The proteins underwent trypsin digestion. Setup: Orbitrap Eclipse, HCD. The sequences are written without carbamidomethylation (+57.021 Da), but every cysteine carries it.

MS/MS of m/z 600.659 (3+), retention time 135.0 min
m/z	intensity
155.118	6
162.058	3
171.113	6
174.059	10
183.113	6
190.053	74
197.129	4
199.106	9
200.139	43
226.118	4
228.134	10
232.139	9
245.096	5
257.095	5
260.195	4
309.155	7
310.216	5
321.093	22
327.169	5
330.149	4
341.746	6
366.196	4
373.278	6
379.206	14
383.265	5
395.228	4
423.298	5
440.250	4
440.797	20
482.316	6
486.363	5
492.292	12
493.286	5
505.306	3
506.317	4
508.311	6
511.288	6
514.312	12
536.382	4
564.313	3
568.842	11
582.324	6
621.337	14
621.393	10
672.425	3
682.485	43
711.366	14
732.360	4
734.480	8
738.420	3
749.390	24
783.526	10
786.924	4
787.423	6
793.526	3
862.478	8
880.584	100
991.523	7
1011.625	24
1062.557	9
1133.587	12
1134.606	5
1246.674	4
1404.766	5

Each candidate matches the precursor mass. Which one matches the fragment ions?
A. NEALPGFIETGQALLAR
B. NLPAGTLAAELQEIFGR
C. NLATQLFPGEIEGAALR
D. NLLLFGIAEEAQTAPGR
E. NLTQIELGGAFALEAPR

B = NLPAGTLAAELQEIFGR. A count of matched b and y ions gives 0 for A, 14 for B, 2 for C, 3 for D and 2 for E.

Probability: 99%
Marked peaks: 232.139 = y2 | 379.206 = y3 | 492.292 = y4 | 621.337 = y5 | 749.390 = y6 | 862.478 = y7 | 991.523 = y8 | 1062.557 = y9 | 1133.587 = y10 | 1246.674 = y11 | 1404.766 = y13 | 786.924 = y15 2+ | 228.134 = b2 | 738.420 = b8 | 732.360 = y6-NH3 | 366.196 = y6-H2O 2+ | 200.139 = a2 | 226.118 = PAG internal | 327.169 = PAGT internal | 440.250 = PAGTL internal | 511.288 = PAGTLA internal | 787.423 = y15 2+ isotope